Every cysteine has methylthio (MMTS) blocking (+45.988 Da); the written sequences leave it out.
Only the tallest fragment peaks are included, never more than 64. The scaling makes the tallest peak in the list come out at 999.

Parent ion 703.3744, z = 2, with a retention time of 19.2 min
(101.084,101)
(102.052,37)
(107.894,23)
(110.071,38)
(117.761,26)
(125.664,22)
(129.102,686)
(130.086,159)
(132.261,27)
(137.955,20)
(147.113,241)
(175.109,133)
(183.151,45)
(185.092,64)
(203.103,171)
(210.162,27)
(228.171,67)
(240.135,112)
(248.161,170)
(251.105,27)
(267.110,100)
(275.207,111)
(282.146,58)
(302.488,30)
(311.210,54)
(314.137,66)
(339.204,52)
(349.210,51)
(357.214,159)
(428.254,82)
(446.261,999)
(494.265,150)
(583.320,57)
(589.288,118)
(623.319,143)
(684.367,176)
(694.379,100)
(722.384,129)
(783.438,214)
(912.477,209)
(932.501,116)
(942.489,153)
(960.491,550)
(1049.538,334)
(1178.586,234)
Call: KVEHEVTHPTTK (almost certain, 99%)
Modified residues: none
Formula: C61H100N18O20
Calculated mass: 1404.7361 Da
Mass error: -1.3 ppm
Share of listed intensity explained: 83%
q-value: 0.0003
Precursor neutral mass: 1404.734 Da
Residues the ladder does not order: K1-V2
What each peak is: 446.26 = y4, 129.10 = y1-H2O, 960.49 = b8, 1049.54 = y9, 147.11 = y1, 1178.59 = y10, 783.44 = y7, 912.48 = y8, 684.37 = y6, 203.10 = int(TT), 248.16 = y2, 130.09 = y1-NH3, 357.21 = b3, 942.49 = b8-H2O, 623.32 = b5, 175.11 = int(TT-CO), 722.38 = b6, 932.50 = a8, 267.11 = int(EH), 428.25 = y4-H2O, 228.17 = b2, 185.09 = int(TT-H2O), 583.32 = y5, 339.20 = b3-H2O, 349.21 = y3, 110.07 = imm(H), 210.16 = b2-H2O

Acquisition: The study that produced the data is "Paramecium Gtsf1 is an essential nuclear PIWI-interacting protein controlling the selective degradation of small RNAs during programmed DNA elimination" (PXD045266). The analysed material came from Paramecium triaurelia. Sample conditions: strain: 51; material: whole cells; time: about 1.5 h before onset of autogamy; extract: anti-FLAG immunoprecipitation. Protease used: trypsin. The spectra were recorded on LTQ Orbitrap Elite.